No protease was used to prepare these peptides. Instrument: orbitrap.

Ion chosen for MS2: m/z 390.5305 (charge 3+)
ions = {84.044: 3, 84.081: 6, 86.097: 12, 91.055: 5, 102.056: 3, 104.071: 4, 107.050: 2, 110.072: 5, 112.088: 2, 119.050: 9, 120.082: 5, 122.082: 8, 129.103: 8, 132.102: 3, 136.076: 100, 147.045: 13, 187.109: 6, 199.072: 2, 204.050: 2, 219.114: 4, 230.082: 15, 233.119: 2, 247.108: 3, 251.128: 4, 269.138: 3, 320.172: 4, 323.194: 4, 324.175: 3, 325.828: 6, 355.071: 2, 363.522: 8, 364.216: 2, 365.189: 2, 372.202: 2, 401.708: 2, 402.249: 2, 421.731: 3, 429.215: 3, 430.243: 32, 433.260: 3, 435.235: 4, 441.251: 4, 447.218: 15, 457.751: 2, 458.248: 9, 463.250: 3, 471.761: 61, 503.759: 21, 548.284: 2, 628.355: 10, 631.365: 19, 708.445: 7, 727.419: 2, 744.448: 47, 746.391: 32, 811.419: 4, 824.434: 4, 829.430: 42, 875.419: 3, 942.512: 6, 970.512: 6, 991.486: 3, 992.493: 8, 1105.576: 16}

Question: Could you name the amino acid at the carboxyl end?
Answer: L/I, leucine or isoleucine.

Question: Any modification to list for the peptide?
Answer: Yes; oxidation on M2.

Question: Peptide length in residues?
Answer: 9 residues in total.

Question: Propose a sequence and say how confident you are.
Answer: YM[Oxidation]DVSRNRL
Assignment confidence: high, 99%

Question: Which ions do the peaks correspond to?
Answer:
y1	132.102
y3	402.249
y5²⁺	323.194
y6	744.448
y7²⁺	430.243
y8²⁺	503.759
y5-NH3	628.355
y6-NH3	727.419
y6-NH3²⁺	364.216
y7-NH3²⁺	421.731
y8-CH4SO	942.512
y8-CH4SO²⁺	471.761
b2-CH4SO	247.108
L/I immonium	86.097
R-NH3 immonium	112.088
Y immonium	136.076